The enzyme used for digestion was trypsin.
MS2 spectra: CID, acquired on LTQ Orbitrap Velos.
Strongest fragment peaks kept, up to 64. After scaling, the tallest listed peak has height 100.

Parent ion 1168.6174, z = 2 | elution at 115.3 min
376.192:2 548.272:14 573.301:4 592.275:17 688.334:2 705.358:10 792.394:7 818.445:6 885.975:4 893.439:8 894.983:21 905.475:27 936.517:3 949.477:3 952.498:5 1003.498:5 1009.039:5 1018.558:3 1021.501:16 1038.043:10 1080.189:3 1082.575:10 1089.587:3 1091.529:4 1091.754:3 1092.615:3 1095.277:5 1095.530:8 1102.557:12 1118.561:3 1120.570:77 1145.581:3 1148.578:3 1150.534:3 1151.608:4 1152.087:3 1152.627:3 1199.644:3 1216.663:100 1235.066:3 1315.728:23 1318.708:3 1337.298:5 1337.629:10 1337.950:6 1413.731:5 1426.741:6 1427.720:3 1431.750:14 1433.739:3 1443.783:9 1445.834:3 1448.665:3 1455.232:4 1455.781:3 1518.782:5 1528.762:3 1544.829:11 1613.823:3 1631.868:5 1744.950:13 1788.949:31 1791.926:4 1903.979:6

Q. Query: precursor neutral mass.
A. Take the m/z, subtract 1.00728, multiply what remains by 2, and you get 2335.220 Da.

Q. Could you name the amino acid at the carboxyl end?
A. Aspartate, symbol D.

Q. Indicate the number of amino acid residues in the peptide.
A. Peptide length = 21 residues.

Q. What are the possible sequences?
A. {"TAFLDPFTQVPTLSLICNIKD": "99%"}

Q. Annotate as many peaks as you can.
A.
- 548.27: b5
- 573.30: internal-PFTQV
- 592.28: y5
- 688.33: y6-NH3
- 705.36: y6
- 792.39: b7
- 818.45: y7
- 885.98: y16-H2O++
- 893.44: b8
- 894.98: y16++
- 905.48: y8
- 952.50: y17++
- 1003.50: b9-H2O
- 1009.04: y18++
- 1018.56: y9
- 1021.50: b9
- 1082.58: y19++
- 1102.56: b10-H2O
- 1120.57: b10
- 1199.64: y11-NH3
- 1216.66: y11
- 1315.73: y12
- 1413.73: b13-H2O
- 1431.75: b13
- 1443.78: y13
- 1518.78: b14
- 1544.83: y14
- 1631.87: b15
- 1744.95: b16
- 1788.95: y16
- 1903.98: y17

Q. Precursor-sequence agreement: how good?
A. The error is +2.9 ppm, given a calculated m/z of 1168.6140.

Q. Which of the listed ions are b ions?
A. b5, b7, b8, b9, b10, b13, b14, b15 and b16.